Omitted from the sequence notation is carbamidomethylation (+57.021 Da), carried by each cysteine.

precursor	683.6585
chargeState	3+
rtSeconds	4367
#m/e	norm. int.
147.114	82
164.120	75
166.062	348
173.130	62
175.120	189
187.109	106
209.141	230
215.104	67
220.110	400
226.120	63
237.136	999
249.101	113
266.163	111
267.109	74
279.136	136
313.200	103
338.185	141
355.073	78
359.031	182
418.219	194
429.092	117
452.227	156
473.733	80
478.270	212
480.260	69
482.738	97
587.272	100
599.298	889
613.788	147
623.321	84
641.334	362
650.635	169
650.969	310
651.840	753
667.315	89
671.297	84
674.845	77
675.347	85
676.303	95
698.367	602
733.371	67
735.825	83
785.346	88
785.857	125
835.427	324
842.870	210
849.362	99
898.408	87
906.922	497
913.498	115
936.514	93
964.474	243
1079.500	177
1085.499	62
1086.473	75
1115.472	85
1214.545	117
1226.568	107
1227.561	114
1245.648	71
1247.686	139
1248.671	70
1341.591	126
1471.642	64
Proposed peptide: VHKDVEDFDEHVFNYR - 99%
Theoretical neutral mass: 2047.9388 Da; Precursor mass error: +7.2 ppm; Explained intensity: 60%; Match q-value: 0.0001; Taxon: Ixodes scapularis; Measured neutral mass: 2047.954 Da; Order taken from the database: none
Peak annotations:
y1 175.120
y2 338.185
y3 452.227
y4 599.298
y5 698.367
y6 835.427
y6^2 418.219
y7 964.474
y7^2 482.738
y8 1079.500
y9 1226.568
y9^2 613.788
y10 1341.591
y10^2 671.297
y11^2 735.825
y13^2 842.870
y14^2 906.922
y15^3 650.635
b2 237.136
b4 480.260
b9 1085.499
b10 1214.545
b11^2 676.303
y7-H2O^2 473.733
y14-NH3^2 898.408
a2 209.141
DV-CO internal 187.109
DV internal 215.104
EH-H2O internal 249.101
HK internal 266.163
EH internal 267.109
y15^3 iso1 650.969

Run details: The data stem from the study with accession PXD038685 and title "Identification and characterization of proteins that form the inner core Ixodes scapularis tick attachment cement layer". Species in the dataset: Ixodes scapularis and Oryctolagus cuniculus. Experimental condition: extract: urea protein extract, trypsin digest. Cleavage enzyme: trypsin. The mass spectrometer used for acquisition was Q Exactive HF.